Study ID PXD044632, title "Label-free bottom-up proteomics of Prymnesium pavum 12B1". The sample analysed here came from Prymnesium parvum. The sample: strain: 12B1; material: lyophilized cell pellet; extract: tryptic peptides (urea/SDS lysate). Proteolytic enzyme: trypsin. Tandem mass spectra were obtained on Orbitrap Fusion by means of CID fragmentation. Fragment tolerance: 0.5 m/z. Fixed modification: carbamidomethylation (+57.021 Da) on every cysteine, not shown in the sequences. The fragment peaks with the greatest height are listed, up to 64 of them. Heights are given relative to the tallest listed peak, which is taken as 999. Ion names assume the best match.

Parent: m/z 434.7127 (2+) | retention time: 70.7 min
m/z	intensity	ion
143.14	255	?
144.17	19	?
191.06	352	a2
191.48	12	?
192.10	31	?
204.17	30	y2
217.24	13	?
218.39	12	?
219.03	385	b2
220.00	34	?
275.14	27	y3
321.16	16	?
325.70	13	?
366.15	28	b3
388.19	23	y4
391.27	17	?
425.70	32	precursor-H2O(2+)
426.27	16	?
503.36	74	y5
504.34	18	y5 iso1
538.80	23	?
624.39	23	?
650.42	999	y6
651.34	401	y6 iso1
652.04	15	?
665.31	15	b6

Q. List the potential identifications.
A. {"SMFDIAGK": "firm"}

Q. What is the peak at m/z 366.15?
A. You are looking at b3 at m/z 366.15, which corresponds to the first 3 residues (SMF), charge 1+.